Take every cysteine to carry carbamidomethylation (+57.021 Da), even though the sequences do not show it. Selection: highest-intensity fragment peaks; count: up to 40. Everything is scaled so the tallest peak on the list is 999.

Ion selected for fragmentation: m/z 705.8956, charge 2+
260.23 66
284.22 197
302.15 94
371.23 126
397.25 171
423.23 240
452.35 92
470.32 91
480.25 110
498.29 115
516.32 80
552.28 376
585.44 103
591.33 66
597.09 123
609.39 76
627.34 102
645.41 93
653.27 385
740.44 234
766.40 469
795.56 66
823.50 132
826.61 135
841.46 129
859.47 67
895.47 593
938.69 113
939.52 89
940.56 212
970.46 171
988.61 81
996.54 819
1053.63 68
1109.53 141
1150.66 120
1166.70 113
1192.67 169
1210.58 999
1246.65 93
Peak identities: y2 at 260.23, y3 at 423.23, y4 at 552.28, y5 at 653.27, y6 at 766.40, y7 at 895.47, y8 at 996.54, y9 at 1109.53, y10 at 1210.58, b3 at 302.15, b5 at 516.32, b6 at 645.41, b8 at 859.47, b9 at 988.61, y10-18 at 1192.67, b3-18 at 284.22, b4-18 at 397.25, b5-18 at 498.29, b6-18 at 627.34, b7-18 at 740.44, b8-18 at 841.46, b9-18 at 970.46, b11-18 at 1246.65
Top candidate: TVTLTELTEYLK (confidence 0.99)
Modifications: none
Intensity explained: 76%
Cleavages seen: 9 of 11
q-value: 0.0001
Precursor neutral mass: 1409.777 Da
Residues whose order the peaks leave open: T1-V2, L11-K12

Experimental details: Taxonomy: Leishmania donovani. Conditions of this sample: strain: HU3; material: promastigote cells; time: mid-logarithmic growth phase; medium: RPMI with 10% fetal bovine serum and hemin. Proteolytic enzyme: trypsin. Instrument | LTQ Orbitrap Velos. Fragment tolerance: 0.5 m/z.